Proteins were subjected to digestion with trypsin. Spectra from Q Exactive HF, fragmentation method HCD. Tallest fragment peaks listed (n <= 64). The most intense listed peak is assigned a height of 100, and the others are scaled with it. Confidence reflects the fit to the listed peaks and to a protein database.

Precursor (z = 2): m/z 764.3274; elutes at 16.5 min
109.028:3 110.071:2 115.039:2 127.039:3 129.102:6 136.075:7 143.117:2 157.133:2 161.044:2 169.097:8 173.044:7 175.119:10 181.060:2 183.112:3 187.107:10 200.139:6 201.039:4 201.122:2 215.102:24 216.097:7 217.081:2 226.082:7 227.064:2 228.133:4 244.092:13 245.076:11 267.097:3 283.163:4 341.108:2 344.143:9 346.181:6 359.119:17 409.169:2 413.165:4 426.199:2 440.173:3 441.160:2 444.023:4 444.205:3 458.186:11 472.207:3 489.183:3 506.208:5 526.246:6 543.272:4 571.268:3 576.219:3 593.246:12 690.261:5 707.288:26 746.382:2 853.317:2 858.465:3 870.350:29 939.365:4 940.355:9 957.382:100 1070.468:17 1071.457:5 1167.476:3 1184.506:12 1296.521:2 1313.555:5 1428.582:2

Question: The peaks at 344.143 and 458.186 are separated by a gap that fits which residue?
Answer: gap=114.043; residue=asparagine (N); residue mass=114.043

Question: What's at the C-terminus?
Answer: Arginine [R].

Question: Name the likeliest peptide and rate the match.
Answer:
- VDENISYNSC(cam)GNR (confidence 99%)

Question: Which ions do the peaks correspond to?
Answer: 175.119 y1, 346.181 y3, 506.208 y4, 593.246 y5, 707.288 y6, 870.350 y7, 957.382 y8, 1070.468 y9, 1184.506 y10, 1313.555 y11, 1428.582 y12, 215.102 b2, 344.143 b3, 458.186 b4, 571.268 b5, 489.183 y4-NH3, 576.219 y5-NH3, 690.261 y6-NH3, 853.317 y7-NH3, 939.365 y8-H2O, 940.355 y8-NH3, 1167.476 y10-NH3, 1296.521 y11-NH3, 440.173 b4-H2O, 441.160 b4-NH3, 187.107 a2, 543.272 a5, 183.112 internal IS-H2O, 200.139 internal NI-CO, 201.122 internal IS, 216.097 internal EN-CO, 217.081 internal DE-CO, 226.082 internal EN-H2O, 227.064 internal DE-H2O, 228.133 internal NI, 244.092 internal EN, 245.076 internal DE, 341.108 internal DEN-H2O, 359.119 internal DEN, 444.205 internal ENIS, 136.075 imm(Y)

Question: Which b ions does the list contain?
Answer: b2, b3, b4 and b5.

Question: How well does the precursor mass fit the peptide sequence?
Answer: Calc. m/z 764.3283, error -1.1 ppm.

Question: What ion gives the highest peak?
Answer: That peak, m/z 957.382, is y8: the last 8 residues (SYNSCGNR), charge 1+.

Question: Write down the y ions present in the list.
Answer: y1, y3, y4, y5, y6, y7, y8, y9, y10, y11 and y12.